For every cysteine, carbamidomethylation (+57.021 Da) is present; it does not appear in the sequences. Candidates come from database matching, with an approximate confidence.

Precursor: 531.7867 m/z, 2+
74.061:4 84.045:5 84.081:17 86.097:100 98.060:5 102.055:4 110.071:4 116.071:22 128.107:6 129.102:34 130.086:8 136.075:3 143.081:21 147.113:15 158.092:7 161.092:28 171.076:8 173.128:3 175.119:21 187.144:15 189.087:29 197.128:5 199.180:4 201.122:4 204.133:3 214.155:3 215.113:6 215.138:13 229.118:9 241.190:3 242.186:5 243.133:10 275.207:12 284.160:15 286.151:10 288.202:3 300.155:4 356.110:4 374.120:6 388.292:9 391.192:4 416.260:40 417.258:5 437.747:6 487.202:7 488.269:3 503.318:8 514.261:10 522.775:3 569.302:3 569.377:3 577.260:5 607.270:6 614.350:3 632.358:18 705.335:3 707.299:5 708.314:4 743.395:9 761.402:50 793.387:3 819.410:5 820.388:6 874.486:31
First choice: STIEEDLKK
Confidence in the match: 0.98
Molecular formula: C45H79N11O18 | Precursor mass error: -1.5 ppm | Intensity explained: 68% | Bond coverage: 8 of 8 | Order taken from the database: none
Peak labels: 86.10 [immonium L/I]; 761.40 [y6]; 129.10 [y1-H2O]; 874.49 [y7]; 189.09 [b2]; 161.09 [a2]; 632.36 [y5]; 84.08 [immonium K-NH3]; 284.16 [b3-H2O]; 187.14 [internal-TI-CO]; 147.11 [y1]; 215.14 [internal-TI]; 275.21 [y2]; 243.13 [internal-IE]; 229.12 [internal-DL]; 743.40 [y6-H2O]; 388.29 [y3]; 130.09 [y1-NH3]; 171.08 [b2-H2O]; 503.32 [y4]; 487.20 [internal-IEED]; 374.12 [internal-EED]; 437.75 [y7²⁺]; 242.19 [internal-LK]; 84.05 [immonium E-H2O]; 197.13 [internal-TI-H2O]; 201.12 [internal-DL-CO]; 356.11 [internal-EED-H2O]; 102.06 [immonium E]; 74.06 [immonium T]; 614.35 [y5-H2O]; 488.27 [y8²⁺]

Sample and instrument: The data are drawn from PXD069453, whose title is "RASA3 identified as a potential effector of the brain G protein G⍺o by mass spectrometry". Sample from Mus musculus. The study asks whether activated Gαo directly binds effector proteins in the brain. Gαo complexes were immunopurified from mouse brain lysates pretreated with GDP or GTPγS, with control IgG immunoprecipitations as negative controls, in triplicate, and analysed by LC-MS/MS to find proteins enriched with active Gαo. Conditions of this sample: material: whole brain lysate immunoprecipitate; treatment: anti-Gαo IP, GDP; dose: 100 µM nucleotide; extract: gel plug in-gel tryptic digest. Proteolysis: trypsin. Spectra from Q Exactive Plus.